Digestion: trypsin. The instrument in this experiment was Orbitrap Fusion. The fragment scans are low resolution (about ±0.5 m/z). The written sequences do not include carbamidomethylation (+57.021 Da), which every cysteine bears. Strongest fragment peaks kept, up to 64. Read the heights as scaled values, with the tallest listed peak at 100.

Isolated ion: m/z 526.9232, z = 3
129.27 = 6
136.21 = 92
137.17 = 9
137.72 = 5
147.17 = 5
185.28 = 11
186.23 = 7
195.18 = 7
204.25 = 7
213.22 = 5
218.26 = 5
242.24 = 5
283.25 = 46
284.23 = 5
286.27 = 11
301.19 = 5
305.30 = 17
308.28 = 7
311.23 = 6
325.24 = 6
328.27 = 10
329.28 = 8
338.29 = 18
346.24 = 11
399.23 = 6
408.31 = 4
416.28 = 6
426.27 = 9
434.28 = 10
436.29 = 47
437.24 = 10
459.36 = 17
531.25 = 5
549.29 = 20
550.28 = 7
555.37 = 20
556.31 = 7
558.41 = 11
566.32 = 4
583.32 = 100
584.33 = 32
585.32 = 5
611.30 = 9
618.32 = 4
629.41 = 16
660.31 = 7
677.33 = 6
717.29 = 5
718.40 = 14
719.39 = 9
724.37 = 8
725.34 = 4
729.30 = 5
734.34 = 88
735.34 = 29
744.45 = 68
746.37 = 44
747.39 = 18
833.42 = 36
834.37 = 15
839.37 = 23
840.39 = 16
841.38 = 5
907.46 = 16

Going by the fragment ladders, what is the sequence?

The precursor has m/z 526.9232 and charge 3+, which gives a neutral mass of 1577.748 Da.

y series, C-terminal end first, starting from the mass of water plus a proton (19.018):
y1 147.17: +128.15 = K/Q
y2 204.25: +57.08 = G
y3 305.30: +101.05 = T
y4 434.28: +128.98 = E
y5 549.29: +115.01 = D
y6 677.33: +128.04 = K/Q
y7 734.34: +57.01 = G
y8 833.42: +99.08 = V
Spacing between the final y ion and MH+: 745.34 = a gap, left open

b ladder, starting at 1.007 for a proton, read from the N-terminus:
b2 195.18: +194.17 = a gap, perhaps G + H, or P + P
b3 308.28: +113.10 = L/I
b4 436.29: +128.01 = K/Q
b5 583.32: +147.03 = F
b6 746.37: +163.05 = Y

Combined: <gap 194.17>L(K/Q)FYVG(K/Q)DETG(K/Q). These steps give only the mass of each gap. Any L could be I.

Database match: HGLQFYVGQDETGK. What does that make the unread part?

194.17 = HG (calculated 194.080)
Peptide mass: 1577.747 Da (calculated).

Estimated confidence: very high
Explained peaks: 136.21 = immonium Y | 147.17 = y1+ | 195.18 = b2+ | 204.25 = y2+ | 305.30 = y3+ | 308.28 = b3+ | 416.28 = y4-H2O+ | 434.28 = y4+ | 436.29 = b4+ | 437.24 = b4+ M+1 | 531.25 = y5-H2O+ | 549.29 = y5+ | 550.28 = y5+ M+1 | 555.37 = a5+ | 566.32 = b5-NH3+ | 583.32 = b5+ | 584.33 = b5+ M+1 | 660.31 = y6-NH3+ | 677.33 = y6+ | 718.40 = a6+ | 734.34 = y7+ | 735.34 = y7+ M+1 | 746.37 = b6+ | 747.39 = b6+ M+1 | 833.42 = y8+ | 834.37 = y8+ M+1